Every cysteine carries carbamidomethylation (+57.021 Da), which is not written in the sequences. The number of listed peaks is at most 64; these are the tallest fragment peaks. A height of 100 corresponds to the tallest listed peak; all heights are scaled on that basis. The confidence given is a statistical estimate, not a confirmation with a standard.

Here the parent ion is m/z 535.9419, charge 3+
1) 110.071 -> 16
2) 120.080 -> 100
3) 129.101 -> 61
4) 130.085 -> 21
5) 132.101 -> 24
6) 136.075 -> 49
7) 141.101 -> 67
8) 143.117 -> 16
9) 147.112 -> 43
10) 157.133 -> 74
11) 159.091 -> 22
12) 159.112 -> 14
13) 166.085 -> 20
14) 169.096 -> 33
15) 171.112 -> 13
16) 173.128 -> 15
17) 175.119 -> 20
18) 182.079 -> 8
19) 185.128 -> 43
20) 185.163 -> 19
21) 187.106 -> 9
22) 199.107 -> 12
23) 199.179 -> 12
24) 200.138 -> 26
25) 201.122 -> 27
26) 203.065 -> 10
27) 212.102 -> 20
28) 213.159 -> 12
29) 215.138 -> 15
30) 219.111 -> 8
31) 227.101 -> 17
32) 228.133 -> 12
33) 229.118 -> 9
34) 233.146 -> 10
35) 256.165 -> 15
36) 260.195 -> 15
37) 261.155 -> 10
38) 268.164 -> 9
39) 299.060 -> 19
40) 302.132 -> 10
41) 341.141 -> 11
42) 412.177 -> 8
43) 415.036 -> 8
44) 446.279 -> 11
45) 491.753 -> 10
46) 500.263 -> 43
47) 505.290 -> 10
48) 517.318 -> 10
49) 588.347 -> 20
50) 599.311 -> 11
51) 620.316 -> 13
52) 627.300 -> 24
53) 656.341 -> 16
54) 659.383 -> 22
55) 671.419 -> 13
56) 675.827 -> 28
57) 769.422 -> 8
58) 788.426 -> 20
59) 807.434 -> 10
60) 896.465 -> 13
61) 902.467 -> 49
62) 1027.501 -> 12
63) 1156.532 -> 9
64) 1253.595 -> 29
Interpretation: AIAPPEMYIDMAKR (99%)
PTMs: none | Calculated monoisotopic mass: 1604.8055 Da | Matched intensity: 25% | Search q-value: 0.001
Explained peaks: 157.133 = a2, 136.075 = Imm-Y, 185.128 = b2, 1253.595 = y10, 675.827 = y11^2, 627.300 = y10^2, 175.119 = y1, 256.165 = b3, 896.465 = y7, 620.316 = y5, 1027.501 = y8, 505.290 = y4, 1156.532 = y9

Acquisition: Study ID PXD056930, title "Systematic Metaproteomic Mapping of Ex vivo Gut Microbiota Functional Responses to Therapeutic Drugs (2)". Sample details: organism: human gut metagenome; material: feces (ex vivo cultured gut microbiota). Proteins were digested with trypsin. The instrument was Orbitrap Exploris 480, and the fragmentation method was HCD.